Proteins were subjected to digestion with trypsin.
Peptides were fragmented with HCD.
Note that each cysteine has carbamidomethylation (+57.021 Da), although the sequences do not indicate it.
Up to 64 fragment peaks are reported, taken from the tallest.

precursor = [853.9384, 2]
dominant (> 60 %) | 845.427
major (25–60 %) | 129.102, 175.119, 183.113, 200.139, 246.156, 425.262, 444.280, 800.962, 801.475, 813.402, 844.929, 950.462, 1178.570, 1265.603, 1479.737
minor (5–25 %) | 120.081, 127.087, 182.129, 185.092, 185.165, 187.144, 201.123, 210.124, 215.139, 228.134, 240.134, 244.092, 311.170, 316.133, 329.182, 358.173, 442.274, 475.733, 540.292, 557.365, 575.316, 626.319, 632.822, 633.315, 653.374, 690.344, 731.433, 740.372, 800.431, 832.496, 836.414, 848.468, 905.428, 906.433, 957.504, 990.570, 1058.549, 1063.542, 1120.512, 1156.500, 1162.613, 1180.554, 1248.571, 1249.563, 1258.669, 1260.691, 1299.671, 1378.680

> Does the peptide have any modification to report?
No, nothing to report.

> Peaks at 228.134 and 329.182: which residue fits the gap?
Observed difference: 101.048. Matching residue: threonine (T). Residue mass: 101.048.

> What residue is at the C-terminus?
Arginine, written R.

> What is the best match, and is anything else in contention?
QVTLSDLHCLDLHR
ID confidence: near certain, 99%

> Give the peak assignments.
y(1) 175.119
int(VT-H2O) 183.113
int(TL-CO) 187.144
a(2) 200.139
int(VT) 201.123
b(2)-H2O 210.124
int(TL) 215.139
b(2) 228.134
b(3)-H2O 311.170
b(3) 329.182
y(3) 425.262
y(7) 2+ 475.733
y(4) 540.292
b(6)-H2O 626.319
y(5) 653.374
y(12) 2+ 740.372
y(6) 813.402
prec-H2O 2+ 844.929
prec-NH3 2+ 845.427
y(7) 950.462
y(8) 1063.542
y(9) 1178.570
y(10)-NH3 1248.571
y(10) 1265.603
y(11) 1378.680
y(12) 1479.737

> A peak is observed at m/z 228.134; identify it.
m/z 228.134 represents b(2), namely the first 2 residues (QV), charge 1+.

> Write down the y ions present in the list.
y1, y3, y4, y5, y6, y7, y8, y9, y10, y11 and y12.